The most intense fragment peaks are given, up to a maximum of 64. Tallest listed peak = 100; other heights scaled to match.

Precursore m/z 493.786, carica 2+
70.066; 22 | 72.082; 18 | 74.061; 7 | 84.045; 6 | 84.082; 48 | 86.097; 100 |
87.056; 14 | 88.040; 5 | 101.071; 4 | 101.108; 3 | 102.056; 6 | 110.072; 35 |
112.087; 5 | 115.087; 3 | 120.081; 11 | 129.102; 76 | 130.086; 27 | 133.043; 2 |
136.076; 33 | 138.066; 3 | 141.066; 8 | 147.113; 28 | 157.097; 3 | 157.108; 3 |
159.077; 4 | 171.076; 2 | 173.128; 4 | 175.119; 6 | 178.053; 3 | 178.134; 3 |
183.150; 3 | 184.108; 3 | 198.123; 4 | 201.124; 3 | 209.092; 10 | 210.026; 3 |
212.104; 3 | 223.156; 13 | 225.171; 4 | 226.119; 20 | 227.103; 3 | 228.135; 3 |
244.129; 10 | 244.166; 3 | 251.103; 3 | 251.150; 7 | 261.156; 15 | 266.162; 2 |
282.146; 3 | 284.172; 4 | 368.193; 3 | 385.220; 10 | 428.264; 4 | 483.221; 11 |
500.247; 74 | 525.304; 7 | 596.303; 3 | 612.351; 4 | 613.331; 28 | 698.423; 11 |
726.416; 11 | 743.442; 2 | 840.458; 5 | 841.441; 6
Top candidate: RIDDILNK, high
Modifications: none; Theoretical neutral mass: 985.5556 Da; Share of listed intensity explained: 62%; Bonds covered: 5 of 7; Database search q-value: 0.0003; Order not fixed by the main ion series: R1-D3
Fragment annotation: 84.082 [K-NH3 immonium], 86.097 [L/I immonium], 87.056 [N immonium], 88.040 [D immonium], 101.108 [K immonium], 112.087 [R-NH3 immonium], 129.102 [y1-H2O], 130.086 [y1-NH3], 147.113 [y1], 228.135 [LN internal], 244.129 [y2-NH3], 244.166 [y4++], 261.156 [y2], 368.193 [b3-NH3], 385.220 [b3], 483.221 [b4-NH3], 500.247 [b4], 596.303 [b5-NH3], 613.331 [b5], 698.423 [a6], 726.416 [b6], 840.458 [b7]

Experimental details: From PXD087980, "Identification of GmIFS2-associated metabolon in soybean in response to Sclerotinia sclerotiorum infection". The material is from Glycine max. Recorded for this sample: strain: Williams 82; material: stem; genotype: GmIFS2-YFP transgenic; treatment: Sclerotinia sclerotiorum infection; extract: anti-GFP co-immunoprecipitation. Protease: trypsin. The instrument was Q Exactive.